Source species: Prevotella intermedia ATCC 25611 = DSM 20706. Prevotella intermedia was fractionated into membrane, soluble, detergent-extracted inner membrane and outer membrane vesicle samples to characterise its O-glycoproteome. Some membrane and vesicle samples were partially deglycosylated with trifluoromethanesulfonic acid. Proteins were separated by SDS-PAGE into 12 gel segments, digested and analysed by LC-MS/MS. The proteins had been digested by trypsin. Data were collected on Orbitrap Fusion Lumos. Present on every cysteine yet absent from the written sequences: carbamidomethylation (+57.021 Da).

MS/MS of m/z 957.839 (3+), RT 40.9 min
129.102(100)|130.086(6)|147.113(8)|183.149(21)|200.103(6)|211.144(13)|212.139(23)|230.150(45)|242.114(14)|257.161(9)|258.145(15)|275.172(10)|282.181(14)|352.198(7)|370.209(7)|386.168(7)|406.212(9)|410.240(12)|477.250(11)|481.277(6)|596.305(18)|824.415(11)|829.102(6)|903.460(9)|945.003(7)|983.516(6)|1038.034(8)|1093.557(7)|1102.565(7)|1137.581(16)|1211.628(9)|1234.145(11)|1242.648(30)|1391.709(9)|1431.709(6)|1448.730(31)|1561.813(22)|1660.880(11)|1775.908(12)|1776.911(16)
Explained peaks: 147.113 -> y1 +K, 275.172 -> y2 +Q, 406.212 -> y3 +M, 477.250 -> y4 +A, 903.460 -> y8, 1391.709 -> y12, 1448.730 -> y13 +G, 1561.813 -> y14 +L, 1660.880 -> y15 +V, 1775.908 -> y16 +D, 945.003 -> y17++ +I, 1038.034 -> y19++ +AD, 1137.581 -> y21++ +AQ, 1242.648 -> y23++ +PI, 983.516 -> b10, 1211.628 -> b12 +ID, 129.102 -> y1-H2O, 130.086 -> y1-NH3, 257.161 -> y2-H2O, 258.145 -> y2-NH3, 1431.709 -> y13-NH3, 1093.557 -> y20-NH3++, 1234.145 -> y23-NH3++, 242.114 -> b3-H2O, 370.209 -> b4-H2O, 183.149 -> internal PI-CO, 200.103 -> internal AQ, 211.144 -> internal PI, 212.139 -> internal TK-H2O, 230.150 -> internal TK, 282.181 -> internal PIA, 386.168 -> internal AQAD, 410.240 -> internal PIAQ, 481.277 -> internal PIAQA, 596.305 -> internal PIAQAD, 1776.911 -> y16 iso1
Peptide matches:
- GTTKPIAQADIDVLGGQFRPVTEAMQK - 0.99
Modifications: none
Calculated monoisotopic mass: 2870.4960 Da
Cleavages seen: 14 of 26
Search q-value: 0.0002
Precursor neutral mass: 2870.495 Da
Specificity: one end was not made by the enzyme